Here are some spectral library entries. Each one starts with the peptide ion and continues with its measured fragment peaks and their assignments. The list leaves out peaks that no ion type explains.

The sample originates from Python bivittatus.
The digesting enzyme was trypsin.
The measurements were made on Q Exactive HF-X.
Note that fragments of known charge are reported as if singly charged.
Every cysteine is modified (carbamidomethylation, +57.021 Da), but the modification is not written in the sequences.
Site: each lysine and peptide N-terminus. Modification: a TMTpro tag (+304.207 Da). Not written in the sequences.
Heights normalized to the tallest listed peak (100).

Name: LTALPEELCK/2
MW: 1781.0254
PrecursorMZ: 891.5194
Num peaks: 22
282.181 3 internal ALP
305.214 11 cleaved tag
390.303 5 a1
418.298 18 b1
451.320 16 y1
519.346 9 b2
572.374 3 b3-18
590.383 20 b3
611.350 9 y2
675.472 5 a4
703.467 33 b4
724.435 6 y3
853.477 5 y4
929.565 2 b6
1058.605 3 b7
1061.558 2 y6-18
1079.573 44 y6
1171.686 3 b8
1192.658 6 y7
1263.690 4 y8
1364.743 8 y9
1782.031 100 precursor
Probability: 99%

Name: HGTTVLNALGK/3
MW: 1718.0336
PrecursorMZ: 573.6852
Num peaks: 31
158.092 4 internal NA-28
186.087 4 internal NA
221.640 4 b1^2+
228.134 6 internal LN
299.171 7 internal LNA
305.214 7 cleaved tag
414.279 3 a1
442.273 11 b1
451.320 15 y1
499.295 11 b2
508.341 86 y2
540.809 2 b8-18^2+
582.332 16 b3-18
600.342 24 b3
621.426 31 y3
673.395 5 a4
683.379 100 b4-18
692.463 12 y4
701.390 60 b4
772.463 38 a5
782.447 43 b5-18
789.479 2 y5-17
800.458 47 b5
806.505 12 y5
885.547 6 a6
895.534 3 b6-18
913.542 23 b6
919.590 2 y6
1009.573 3 b7-18
1027.585 27 b7
1098.622 20 b8
Probability: 99%

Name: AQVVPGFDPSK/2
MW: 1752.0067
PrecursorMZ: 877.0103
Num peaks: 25
305.214 10 cleaved tag
348.256 5 a1
376.251 23 b1
417.177 6 internal PGFD
451.320 15 y1
476.315 3 a2
504.310 37 b2
538.352 5 y2
575.384 15 a3
603.379 67 b3
617.393 2 y3-18
635.405 100 y3
674.452 8 a4
702.447 75 b4
750.432 8 y4
856.521 2 b6
897.500 2 y5
954.521 4 y6
1003.589 2 b7
1033.566 3 y7-18
1051.574 68 y7
1118.617 16 b8
1150.643 9 y8
1249.711 2 y9
1753.016 27 precursor
Probability: 99%